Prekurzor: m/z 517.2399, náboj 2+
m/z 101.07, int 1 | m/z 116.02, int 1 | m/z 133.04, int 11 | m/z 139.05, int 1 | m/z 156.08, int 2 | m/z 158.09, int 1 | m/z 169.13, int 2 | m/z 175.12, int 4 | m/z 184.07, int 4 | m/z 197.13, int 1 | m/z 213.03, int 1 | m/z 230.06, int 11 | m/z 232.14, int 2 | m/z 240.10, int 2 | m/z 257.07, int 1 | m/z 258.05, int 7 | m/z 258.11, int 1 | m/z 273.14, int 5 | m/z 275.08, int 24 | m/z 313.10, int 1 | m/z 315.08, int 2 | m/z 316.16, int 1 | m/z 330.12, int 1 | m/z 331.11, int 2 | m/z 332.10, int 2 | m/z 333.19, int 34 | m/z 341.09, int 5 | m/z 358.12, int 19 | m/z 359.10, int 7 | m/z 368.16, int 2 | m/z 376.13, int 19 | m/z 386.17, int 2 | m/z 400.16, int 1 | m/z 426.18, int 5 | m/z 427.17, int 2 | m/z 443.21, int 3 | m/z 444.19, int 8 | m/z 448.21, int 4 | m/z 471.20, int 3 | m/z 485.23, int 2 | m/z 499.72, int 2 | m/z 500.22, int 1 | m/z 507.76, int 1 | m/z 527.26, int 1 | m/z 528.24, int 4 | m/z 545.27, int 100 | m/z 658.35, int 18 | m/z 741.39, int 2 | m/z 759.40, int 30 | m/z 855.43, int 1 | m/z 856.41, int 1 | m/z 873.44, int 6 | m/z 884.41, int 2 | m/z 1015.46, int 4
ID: C[+57.0215]NTLPDTGR - 0.99
Modified residues: carbamidomethylation on C1
Elemental formula: C40H68N14O16S
Matched intensity: 81%
Bond coverage: 8 of 8
Observed mass: 1032.465 Da
Annotated peaks:
a1 133.04
y1-NH3 158.09
y1 175.12
y2 232.14
b2-H2O 257.07
b2-NH3 258.05
y5 2+ 273.14
b2 275.08
y3-NH3 316.16
y3 333.19
b3-H2O 358.12
b3-NH3 359.10
b3 376.13
y4 448.21
b4-H2O 471.20
y5-H2O 527.26
y5-NH3 528.24
y5 545.27
y6 658.35
y7-H2O 741.39
y7 759.40
y8-H2O 855.43
y8-NH3 856.41
y8 873.44

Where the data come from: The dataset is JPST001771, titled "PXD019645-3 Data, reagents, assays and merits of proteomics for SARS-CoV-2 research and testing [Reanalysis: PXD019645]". Sample conditions: material: cells. Proteolysis: trypsin. The instrument in this experiment was Orbitrap Fusion Lumos.